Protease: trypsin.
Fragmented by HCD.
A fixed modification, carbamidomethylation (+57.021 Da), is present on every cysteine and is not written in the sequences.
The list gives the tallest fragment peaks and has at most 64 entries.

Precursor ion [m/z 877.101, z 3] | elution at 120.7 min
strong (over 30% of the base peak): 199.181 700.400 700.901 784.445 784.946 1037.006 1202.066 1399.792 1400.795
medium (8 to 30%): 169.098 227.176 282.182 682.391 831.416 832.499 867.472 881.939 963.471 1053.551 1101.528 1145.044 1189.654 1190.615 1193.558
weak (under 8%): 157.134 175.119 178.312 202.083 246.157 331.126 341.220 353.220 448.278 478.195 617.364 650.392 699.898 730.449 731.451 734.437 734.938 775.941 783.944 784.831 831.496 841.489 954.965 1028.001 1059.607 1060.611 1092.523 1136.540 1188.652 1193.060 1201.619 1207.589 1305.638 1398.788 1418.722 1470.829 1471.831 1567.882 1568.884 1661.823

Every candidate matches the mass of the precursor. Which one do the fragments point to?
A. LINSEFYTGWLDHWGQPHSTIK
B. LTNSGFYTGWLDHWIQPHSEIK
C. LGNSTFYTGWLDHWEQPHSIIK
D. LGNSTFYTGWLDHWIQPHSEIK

A, that is, LINSEFYTGWLDHWGQPHSTIK.

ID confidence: 99%
Annotated peaks:
199.18  a2
202.08  NS internal
227.18  b2
331.13  NSE internal
341.22  b3
448.28  y4
478.20  NSEF internal
682.39  y6
831.42  y14²⁺
867.47  y8
881.94  y15²⁺
954.97  y16-NH3²⁺
963.47  y16²⁺
1028.00  y17-H2O²⁺
1037.01  y17²⁺
1053.55  y9
1092.52  y18-H2O²⁺
1101.53  y18²⁺
1136.54  y19-NH3²⁺
1145.04  y19²⁺
1190.62  y10
1193.06  y20-H2O²⁺
1193.56  b10-H2O
1202.07  y20²⁺
1305.64  y11
1418.72  y12
1661.82  y14